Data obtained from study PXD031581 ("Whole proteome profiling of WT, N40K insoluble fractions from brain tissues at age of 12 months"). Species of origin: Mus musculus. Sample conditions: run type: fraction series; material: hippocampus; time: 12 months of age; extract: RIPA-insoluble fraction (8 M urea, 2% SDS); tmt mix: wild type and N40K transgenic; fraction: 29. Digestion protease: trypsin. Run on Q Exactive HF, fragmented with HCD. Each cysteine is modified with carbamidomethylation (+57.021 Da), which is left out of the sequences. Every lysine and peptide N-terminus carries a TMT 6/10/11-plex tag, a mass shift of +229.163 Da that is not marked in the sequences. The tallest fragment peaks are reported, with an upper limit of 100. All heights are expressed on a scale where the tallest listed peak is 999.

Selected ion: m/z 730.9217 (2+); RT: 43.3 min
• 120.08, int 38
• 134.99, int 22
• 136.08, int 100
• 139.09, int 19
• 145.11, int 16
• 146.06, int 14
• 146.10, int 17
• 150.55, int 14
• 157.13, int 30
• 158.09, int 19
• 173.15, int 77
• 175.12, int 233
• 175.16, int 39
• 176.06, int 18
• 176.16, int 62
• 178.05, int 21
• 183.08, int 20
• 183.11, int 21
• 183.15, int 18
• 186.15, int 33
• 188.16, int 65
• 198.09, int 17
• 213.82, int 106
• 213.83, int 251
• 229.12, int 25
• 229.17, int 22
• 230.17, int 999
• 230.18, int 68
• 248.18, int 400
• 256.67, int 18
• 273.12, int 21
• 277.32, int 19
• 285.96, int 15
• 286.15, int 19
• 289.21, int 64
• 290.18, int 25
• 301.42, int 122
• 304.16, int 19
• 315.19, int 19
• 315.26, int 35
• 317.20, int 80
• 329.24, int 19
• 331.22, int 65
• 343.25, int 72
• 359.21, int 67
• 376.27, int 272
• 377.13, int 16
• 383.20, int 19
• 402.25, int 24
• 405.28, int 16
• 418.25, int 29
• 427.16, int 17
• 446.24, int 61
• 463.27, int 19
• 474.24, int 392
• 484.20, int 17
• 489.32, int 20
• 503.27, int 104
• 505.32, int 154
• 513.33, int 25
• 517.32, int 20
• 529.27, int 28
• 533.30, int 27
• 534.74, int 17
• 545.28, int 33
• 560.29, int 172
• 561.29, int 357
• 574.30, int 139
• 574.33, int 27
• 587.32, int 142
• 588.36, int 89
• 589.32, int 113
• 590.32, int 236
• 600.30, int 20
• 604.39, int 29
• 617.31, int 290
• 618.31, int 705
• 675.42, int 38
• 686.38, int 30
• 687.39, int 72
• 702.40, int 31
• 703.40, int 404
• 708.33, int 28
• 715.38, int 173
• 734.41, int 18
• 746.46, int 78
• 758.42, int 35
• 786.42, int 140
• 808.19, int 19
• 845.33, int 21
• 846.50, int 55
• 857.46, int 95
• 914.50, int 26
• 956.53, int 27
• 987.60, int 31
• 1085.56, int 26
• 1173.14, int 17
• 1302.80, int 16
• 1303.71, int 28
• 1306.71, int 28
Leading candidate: EDLQAAVEK
Certainty: 99%
PTMs: only the fixed ones
Matched intensity: 34%
Taxon: Mus musculus
Order not fixed by the main ion series: none
Assignments:
376.27 y1
505.32 y2
604.39 y3
675.42 y4
746.46 y5
987.60 y7
359.21 b1
474.24 b2
587.32 b3
715.38 b4
786.42 b5
857.46 b6
956.53 b7
1085.56 b8
331.22 a1
446.24 a2
687.39 a4
758.42 a5
230.17 whole tag